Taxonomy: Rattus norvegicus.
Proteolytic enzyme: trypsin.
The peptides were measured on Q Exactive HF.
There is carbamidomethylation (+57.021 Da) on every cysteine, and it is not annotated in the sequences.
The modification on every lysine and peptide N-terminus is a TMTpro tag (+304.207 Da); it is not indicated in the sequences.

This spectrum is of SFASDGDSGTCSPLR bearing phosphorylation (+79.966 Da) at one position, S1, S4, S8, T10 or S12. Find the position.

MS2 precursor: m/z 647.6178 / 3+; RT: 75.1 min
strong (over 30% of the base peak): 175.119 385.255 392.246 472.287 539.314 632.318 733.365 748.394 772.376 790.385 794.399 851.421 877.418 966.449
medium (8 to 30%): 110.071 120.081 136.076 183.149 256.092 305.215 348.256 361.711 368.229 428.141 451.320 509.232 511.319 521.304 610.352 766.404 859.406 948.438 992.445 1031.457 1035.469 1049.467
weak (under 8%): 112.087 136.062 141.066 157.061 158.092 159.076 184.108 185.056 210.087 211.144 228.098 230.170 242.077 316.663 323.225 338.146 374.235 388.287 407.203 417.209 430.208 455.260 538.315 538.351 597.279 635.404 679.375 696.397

The observation of b1 at 392.246, b2 at 539.314 and b3 at 610.352 is consistent with S4 and inconsistent with S1. Checked against y8 at 877.418, y9 at 992.445 and y10 at 1049.467: S4 fits, no fit for S8. y6 at 733.365, y7 at 790.385 and y8 at 877.418 will fit S4 but will not fit T10. site: S4 | peptide: SFAS(+79.97)DGDSGTCSPLR.

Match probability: 0.99
Fragment matches:
112.09  Imm-R-NH3
120.08  Imm-F
141.07  int(GT-H2O)
158.09  y1-NH3
159.08  int(GT)
175.12  y1
183.15  int(PL-CO)
211.14  int(PL)
305.22  intact tag
316.66  y5^2
368.23  y3-NH3
385.26  y3
392.25  b1
430.21  y8-H2O^2
455.26  y4-NH3
472.29  y4
511.32  a2
521.30  b2-H2O
539.31  b2
610.35  b3
632.32  y5
679.38  b4-H3PO4
733.37  y6
772.38  y7-H2O
790.39  y7
794.40  b5-H3PO4
851.42  b6-H3PO4
859.41  y8-H2O
877.42  y8
966.45  b7-H3PO4
992.45  y9
1031.46  y10-H2O
1049.47  y10